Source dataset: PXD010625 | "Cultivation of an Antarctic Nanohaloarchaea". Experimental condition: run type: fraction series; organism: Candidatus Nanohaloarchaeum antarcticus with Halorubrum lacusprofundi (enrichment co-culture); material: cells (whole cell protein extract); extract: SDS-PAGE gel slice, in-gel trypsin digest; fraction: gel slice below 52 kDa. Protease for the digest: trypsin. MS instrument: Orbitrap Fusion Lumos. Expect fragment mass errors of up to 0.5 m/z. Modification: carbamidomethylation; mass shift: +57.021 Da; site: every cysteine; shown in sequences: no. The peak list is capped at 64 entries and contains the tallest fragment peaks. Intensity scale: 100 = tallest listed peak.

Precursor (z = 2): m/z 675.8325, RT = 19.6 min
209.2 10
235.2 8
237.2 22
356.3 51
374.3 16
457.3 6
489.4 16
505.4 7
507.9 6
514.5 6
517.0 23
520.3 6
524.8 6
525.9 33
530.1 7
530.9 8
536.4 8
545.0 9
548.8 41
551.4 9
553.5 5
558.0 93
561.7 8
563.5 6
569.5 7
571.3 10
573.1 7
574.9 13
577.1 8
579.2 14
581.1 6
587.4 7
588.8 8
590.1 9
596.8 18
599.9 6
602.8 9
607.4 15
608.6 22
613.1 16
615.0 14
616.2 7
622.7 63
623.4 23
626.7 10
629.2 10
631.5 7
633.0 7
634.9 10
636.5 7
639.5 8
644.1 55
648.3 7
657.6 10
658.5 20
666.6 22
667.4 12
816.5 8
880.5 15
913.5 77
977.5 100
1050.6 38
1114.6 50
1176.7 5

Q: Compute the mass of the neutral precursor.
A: The expression (m/z − 1.00728) × 2 evaluates to 1349.650 Da.

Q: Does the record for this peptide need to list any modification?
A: Yes. To report: oxidation on M6.

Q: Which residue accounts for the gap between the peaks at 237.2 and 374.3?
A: Gap of 137.1 observed, consistent with residue mass 137.1 for histidine (H).

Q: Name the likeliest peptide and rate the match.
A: HVHPSM[Oxidation]TAAVER
Match confidence: 99%

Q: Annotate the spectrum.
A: 209.2 a2, 237.2 b2, 356.3 b3-H2O, 374.3 b3, 457.3 y4-NH3, 489.4 y9²⁺, 548.8 y10-H2O²⁺, 558.0 y10²⁺, 588.8 b11²⁺, 607.4 y11²⁺, 880.5 y8, 977.5 y9, 1114.6 y10, 1176.7 b11

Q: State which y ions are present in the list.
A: y8, y9, y10 and y11.

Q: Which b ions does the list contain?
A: b2, b3 and b11.

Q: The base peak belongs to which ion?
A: m/z 977.5 = y9; the last 9 residues (PSMTAAVER), charge 1+.